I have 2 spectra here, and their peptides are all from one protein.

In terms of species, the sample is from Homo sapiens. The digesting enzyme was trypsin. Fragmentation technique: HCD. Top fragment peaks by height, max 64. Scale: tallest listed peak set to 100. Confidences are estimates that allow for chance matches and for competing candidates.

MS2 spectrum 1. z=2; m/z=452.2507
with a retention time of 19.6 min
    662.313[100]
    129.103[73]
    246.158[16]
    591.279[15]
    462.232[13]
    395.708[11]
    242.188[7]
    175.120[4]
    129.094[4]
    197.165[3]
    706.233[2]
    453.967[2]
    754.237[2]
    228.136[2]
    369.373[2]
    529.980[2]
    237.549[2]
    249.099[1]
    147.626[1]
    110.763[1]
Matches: {"LKAESEAR": 0.99}
Peak labels:
    662.313[100] y6
    129.103[73] none
    246.158[16] y2
    591.279[15] y5
    462.232[13] y4
    395.708[11] y7²⁺
    242.188[7] b2
    175.120[4] y1
    129.094[4] none
    197.165[3] none
    706.233[2] none
    453.967[2] none
    754.237[2] none
    228.136[2] none
    369.373[2] none
    529.980[2] none
    237.549[2] none
    249.099[1] none
    147.626[1] none
    110.763[1] none

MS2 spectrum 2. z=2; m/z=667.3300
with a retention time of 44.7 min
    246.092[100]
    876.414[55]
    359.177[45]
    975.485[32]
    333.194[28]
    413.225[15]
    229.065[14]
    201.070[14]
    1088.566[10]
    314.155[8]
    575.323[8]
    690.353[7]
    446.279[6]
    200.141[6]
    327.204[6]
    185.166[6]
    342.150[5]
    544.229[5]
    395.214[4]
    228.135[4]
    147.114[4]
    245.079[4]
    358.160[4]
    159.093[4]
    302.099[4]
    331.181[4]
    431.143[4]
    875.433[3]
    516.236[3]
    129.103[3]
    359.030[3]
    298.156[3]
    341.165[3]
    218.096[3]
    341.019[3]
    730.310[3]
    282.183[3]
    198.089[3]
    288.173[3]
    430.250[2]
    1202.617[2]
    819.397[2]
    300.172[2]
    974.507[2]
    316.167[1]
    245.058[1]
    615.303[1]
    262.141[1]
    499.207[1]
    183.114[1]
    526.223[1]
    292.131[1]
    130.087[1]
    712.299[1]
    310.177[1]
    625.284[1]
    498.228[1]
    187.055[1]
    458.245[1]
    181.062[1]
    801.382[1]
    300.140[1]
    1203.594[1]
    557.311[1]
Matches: {"MNLVGQ(deam)DEIWK": 0.99}
Peak labels:
    246.092[100] b2
    876.414[55] y7
    359.177[45] b3
    975.485[32] y8
    333.194[28] y2
    413.225[15] none
    229.065[14] b2-NH3
    201.070[14] none
    1088.566[10] y9
    314.155[8] none
    575.323[8] y4
    690.353[7] y5
    446.279[6] y3
    200.141[6] int NL-CO
    327.204[6] int NLV
    185.166[6] none
    342.150[5] b3-NH3
    544.229[5] none
    395.214[4] none
    228.135[4] int NL
    147.114[4] y1
    245.079[4] int Q(deam)D
    358.160[4] int DEI
    159.093[4] immonium W
    302.099[4] int GQ(deam)D
    331.181[4] a3
    431.143[4] int GQ(deam)DE
    875.433[3] none
    516.236[3] none
    129.103[3] y1-H2O
    359.030[3] none
    298.156[3] none
    341.165[3] b3-H2O
    218.096[3] a2
    341.019[3] none
    730.310[3] none
    282.183[3] none
    198.089[3] none
    288.173[3] none
    430.250[2] a4
    1202.617[2] y10
    819.397[2] y6
    300.172[2] int IW
    974.507[2] none
    316.167[1] y2-NH3
    245.058[1] none
    615.303[1] none
    262.141[1] none
    499.207[1] none
    183.114[1] none
    526.223[1] none
    292.131[1] none
    130.087[1] y1-NH3
    712.299[1] none
    310.177[1] none
    625.284[1] none
    498.228[1] none
    187.055[1] none
    458.245[1] b4
    181.062[1] none
    801.382[1] y6-H2O
    300.140[1] none
    1203.594[1] none
    557.311[1] y4-H2O

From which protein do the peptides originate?
Ciliary microtubule inner protein 1 (CIMIP1, Q9H1P6).

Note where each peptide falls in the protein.
MNLVGQDEIWK (14-24), LKAESEAR (27-34).

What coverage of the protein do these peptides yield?
covered=19; length=137 residues; coverage=14%